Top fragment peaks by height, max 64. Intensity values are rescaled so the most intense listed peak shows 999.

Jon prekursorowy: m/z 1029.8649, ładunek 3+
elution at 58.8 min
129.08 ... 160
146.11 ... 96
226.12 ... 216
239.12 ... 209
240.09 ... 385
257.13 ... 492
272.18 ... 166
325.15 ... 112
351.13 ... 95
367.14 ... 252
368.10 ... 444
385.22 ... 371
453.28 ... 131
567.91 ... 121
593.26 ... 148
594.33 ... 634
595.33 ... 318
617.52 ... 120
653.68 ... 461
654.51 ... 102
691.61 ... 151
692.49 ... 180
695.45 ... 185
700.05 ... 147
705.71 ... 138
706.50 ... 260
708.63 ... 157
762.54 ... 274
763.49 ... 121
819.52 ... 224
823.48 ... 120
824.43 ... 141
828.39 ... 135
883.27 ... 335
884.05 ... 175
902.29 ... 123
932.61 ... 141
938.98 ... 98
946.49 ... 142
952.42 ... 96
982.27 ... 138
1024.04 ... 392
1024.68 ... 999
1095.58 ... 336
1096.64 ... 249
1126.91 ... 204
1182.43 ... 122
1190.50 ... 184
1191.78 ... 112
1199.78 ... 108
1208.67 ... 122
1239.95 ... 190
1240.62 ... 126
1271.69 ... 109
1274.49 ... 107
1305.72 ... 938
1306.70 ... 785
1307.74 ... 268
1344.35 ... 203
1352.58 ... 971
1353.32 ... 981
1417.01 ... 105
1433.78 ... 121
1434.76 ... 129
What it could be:
1. QQQPQVQYYQHLLQPIGSQQTPPQPR 99%
PTMs: none
Molecular formula: C137H211N41O41
Calculated monoisotopic mass: 3086.5686 Da
Precursor mass error: +1.4 ppm
Precursor neutral mass: 3086.573 Da
Residues whose order the peaks leave open: P4-Q5, V6-L13, G17-Q19, P22-Q24, P25-R26
Peaks accounted for: b2-H2O+ = 239.12, b2-NH3+ = 240.09, b2+ = 257.13, y2+ = 272.18, b3-H2O+ = 367.14, b3+ = 385.22, b5-NH3+ = 593.26, y5+ = 594.33, y5+ isotope = 595.33, y12++ = 653.68, y6+ = 695.45, y13-H2O++ = 708.63, y7+ = 823.48, b13++ = 828.39, parent-H2O+++ = 1024.04, y10+ = 1095.58, y10+ isotope = 1096.64, y11+ = 1208.67, y21++ = 1239.95, y12+ = 1305.72, y12+ isotope = 1306.70, y23++ = 1352.58, y13+ = 1433.78, y13+ isotope = 1434.76

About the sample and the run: This one is from Mus musculus. Recorded for this sample: strain: TX1072 female embryonic stem cell line or derived clone; material: embryonic stem cell nuclear extract; extract: anti-FLAG immunoprecipitation, on-bead digest. The proteins had been digested by trypsin. Mass spectrometer Orbitrap Fusion, fragmentation HCD. Fragment m/z values are accurate only to about 0.5.